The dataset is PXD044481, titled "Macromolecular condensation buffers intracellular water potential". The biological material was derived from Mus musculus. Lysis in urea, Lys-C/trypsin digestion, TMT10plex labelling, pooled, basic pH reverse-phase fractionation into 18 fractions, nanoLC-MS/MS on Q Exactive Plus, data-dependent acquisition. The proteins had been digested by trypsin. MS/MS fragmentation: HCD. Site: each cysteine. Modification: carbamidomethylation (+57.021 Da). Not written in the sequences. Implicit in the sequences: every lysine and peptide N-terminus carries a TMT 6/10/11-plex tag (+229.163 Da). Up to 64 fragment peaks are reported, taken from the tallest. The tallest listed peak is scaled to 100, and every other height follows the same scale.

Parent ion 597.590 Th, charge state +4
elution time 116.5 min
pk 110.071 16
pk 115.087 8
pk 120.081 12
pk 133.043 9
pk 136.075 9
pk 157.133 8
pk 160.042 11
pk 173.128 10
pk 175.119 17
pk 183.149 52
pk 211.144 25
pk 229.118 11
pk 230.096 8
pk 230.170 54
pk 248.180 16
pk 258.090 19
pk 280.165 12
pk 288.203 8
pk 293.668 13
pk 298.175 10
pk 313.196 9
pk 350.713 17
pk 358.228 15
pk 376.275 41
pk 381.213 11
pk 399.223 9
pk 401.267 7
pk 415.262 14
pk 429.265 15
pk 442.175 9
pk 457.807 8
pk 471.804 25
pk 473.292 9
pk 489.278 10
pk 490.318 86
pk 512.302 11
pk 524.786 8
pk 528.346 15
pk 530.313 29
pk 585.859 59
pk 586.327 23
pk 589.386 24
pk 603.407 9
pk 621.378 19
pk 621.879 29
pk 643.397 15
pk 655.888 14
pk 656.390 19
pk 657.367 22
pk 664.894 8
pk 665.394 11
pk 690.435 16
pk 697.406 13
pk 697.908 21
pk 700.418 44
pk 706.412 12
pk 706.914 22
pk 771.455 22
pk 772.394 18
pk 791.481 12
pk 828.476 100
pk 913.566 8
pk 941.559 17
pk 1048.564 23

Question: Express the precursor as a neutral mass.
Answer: 2386.331 Da [(m/z − 1.00728) × 4].

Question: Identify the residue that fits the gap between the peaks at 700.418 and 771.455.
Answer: The gap is 71.037, which matches alanine (A), residue mass 71.037.

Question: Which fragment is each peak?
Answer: y1 +K 376.28; y2 +N 490.32; y3 +V 589.39; y4 +T 690.44; y5 +T 791.48; y7 +PC 1048.56; y7^2+ 524.79; b1 +Q 358.23; b2 +A 429.27; b3 +T 530.31; b4 +L 643.40; b5 +G 700.42; b6 +A 771.46; b7 +G 828.48; b8 +L 941.56; y2-NH3 473.29; b3-H2O 512.30; a2 401.27; a8 913.57; int. PIS-H2O 280.17; int. PIS 298.18; int. PIST 399.22; immonium C(cam) 133.04; whole tag 230.17

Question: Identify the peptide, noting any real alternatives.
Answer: QATLGAGLPISTPCTTVNK
Assignment confidence: confident
Close rivals: none

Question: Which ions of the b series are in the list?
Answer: b1, b2, b3, b4, b5, b6, b7 and b8.

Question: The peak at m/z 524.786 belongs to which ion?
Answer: mz=524.786; ion=y7^2+; description=the last 7 residues (PCTTVNK), charge 2+

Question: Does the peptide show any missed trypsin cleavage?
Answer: Zero missed sites.